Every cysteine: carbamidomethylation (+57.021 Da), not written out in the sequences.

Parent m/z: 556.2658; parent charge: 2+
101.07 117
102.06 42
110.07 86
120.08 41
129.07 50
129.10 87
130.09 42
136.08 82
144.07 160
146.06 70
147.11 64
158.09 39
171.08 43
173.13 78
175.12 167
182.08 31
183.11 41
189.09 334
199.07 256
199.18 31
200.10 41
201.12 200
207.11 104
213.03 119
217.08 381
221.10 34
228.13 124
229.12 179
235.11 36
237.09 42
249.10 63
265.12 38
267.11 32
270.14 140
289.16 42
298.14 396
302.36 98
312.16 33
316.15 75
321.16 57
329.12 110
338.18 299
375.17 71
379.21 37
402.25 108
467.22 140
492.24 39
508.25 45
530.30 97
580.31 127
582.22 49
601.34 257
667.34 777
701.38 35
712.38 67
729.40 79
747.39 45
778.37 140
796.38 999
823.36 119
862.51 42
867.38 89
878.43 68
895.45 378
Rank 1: DTVESIEYR
Probability correct: 0.50
Could also be: DTVESLEYR 0.50
Mass alone cannot separate the I and L versions.
Neutral mass: 1110.517 Da
Peak identities (top candidate):
| m/z | ion |
|---|---|
| 102.06 | E immonium |
| 136.08 | Y immonium |
| 158.09 | y1-NH3 |
| 173.13 | TV-CO internal |
| 175.12 | y1 |
| 183.11 | TV-H2O internal |
| 189.09 | a2 |
| 199.07 | b2-H2O |
| 201.12 | TV internal |
| 217.08 | b2 |
| 229.12 | VE internal |
| 298.14 | b3-H2O |
| 316.15 | b3 |
| 321.16 | y2-NH3 |
| 338.18 | y2 |
| 467.22 | y3 |
| 580.31 | y4 |
| 667.34 | y5 |
| 778.37 | y6-H2O |
| 796.38 | y6 |
| 878.43 | y7-NH3 |
| 895.45 | y7 |

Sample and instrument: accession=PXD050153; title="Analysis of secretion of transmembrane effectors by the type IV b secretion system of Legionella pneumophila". The sample material stems from Legionella pneumophila. Proteins were digested with trypsin. These are HCD spectra acquired on Q Exactive.